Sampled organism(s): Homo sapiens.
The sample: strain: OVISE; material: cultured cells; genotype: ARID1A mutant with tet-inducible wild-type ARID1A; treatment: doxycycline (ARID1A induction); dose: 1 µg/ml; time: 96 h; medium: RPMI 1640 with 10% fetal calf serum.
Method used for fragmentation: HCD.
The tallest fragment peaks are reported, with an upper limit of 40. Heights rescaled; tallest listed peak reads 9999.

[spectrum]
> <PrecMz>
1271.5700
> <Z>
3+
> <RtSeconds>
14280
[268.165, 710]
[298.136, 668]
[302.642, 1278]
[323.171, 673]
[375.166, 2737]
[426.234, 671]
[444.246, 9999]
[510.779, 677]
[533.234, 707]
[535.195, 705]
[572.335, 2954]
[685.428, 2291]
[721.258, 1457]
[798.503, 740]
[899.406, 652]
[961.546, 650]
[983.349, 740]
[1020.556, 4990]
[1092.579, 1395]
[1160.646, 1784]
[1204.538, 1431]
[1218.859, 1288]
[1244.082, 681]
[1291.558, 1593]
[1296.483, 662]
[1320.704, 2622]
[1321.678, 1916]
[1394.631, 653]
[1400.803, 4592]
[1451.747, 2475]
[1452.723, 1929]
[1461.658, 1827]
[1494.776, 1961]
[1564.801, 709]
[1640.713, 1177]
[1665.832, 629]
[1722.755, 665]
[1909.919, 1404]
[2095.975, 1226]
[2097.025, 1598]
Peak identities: 444.246: y4 | 572.335: y5 | 685.428: y6 | 798.503: y7 | 1160.646: y10 | 1320.704: y11 | 1451.747: y12 | 1564.801: y13 | 1909.919: y16 | 533.234: b5 | 426.234: y4-18 | 298.136: PAE internal | 375.166: PNY internal | 535.195: PNYC[Carbamidomethyl] internal | 721.258: PNYC[Carbamidomethyl]GE internal
Best candidate: SAPNYC[Carbamidomethyl]GEFDNAGAMMSVDETLMC[Carbamidomethyl]SFQILKPAEK via the M+1 peak
Est. probability: 40%
Alternatives: SAPNYC[Carbamidomethyl]GEFDN[Deamidated]AGAMMSVDETLMC[Carbamidomethyl]SFQILKPAEK 25%; SAPNYC[Carbamidomethyl]GEFDNAGAMMSVDETLMC[Carbamidomethyl]SFQ[Deamidated]ILKPAEK 25%
Organism: Homo sapiens
Measured neutral mass: 3811.688 Da (M+1 peak)